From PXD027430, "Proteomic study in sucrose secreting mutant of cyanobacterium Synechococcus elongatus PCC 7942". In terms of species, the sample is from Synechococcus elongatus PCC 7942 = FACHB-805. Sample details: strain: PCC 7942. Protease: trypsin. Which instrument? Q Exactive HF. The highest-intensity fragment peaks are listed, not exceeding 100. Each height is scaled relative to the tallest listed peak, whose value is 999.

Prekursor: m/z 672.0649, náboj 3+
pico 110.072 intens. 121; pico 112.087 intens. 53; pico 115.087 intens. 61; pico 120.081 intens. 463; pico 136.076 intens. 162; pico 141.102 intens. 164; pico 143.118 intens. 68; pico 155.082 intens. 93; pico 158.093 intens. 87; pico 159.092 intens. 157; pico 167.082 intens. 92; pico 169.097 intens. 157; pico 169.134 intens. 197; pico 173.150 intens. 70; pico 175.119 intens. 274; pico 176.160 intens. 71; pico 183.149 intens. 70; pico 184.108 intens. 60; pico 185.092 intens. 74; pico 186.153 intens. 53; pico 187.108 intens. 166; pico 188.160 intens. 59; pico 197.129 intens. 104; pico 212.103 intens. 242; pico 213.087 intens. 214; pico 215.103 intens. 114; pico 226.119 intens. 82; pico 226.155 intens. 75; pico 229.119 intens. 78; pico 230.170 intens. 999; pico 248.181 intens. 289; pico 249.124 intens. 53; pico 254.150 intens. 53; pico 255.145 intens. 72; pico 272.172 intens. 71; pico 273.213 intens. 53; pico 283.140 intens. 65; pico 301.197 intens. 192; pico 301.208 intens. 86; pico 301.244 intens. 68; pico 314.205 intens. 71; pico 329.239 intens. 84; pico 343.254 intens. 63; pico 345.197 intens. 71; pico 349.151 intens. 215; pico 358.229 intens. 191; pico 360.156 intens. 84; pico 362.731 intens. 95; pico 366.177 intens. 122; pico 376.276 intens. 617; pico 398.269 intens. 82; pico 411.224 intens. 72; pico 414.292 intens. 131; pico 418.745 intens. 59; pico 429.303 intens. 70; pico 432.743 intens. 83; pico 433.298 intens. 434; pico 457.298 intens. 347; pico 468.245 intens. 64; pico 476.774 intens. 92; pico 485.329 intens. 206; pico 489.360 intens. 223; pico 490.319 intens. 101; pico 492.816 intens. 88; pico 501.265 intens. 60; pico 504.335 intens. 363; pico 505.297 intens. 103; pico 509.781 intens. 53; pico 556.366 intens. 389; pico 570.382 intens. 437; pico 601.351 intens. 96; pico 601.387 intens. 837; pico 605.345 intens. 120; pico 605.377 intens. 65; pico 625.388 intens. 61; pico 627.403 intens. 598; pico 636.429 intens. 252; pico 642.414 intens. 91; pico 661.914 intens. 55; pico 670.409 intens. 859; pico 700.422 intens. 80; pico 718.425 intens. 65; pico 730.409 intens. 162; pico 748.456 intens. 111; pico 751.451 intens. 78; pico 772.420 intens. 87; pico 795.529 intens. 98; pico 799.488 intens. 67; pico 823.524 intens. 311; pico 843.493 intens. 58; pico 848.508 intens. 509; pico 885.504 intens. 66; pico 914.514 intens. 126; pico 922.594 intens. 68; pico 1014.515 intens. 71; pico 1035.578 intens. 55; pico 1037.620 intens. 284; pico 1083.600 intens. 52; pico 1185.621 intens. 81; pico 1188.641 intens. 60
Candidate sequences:
- (tmt)-AIAANPNATIPDFLK(tmt)	0.99
PTMs: a TMT 6/10/11-plex tag on the N-terminus and a TMT 6/10/11-plex tag on K15; Precursor mass error: +3.2 ppm; Intensity explained: 32%; Cleavages seen: 10 of 14; Precursor neutral mass: 2013.173 Da; Stretches of unproven order: P6-I10
Matched peaks:
376.276 → y1
489.360 → y2
636.429 → y3
751.451 → y4
848.508 → y5
301.208 → b1
414.292 → b2
485.329 → b3
556.366 → b4
670.409 → b5
1035.578 → b9-H2O
273.213 → a1
642.414 → a5
283.140 → int. ANP
360.156 → int. PDF
120.081 → F immonium
230.170 → whole tag
Looks chimeric with: (tmt)-QVIGPVVDVEFPAGK(tmt) (3+), giving y2 433.298, b2 457.298, y3 504.335, b3 570.382, y4 601.387, b4 627.403, y5 748.456, b6 823.524, b7 922.594, b8 1037.620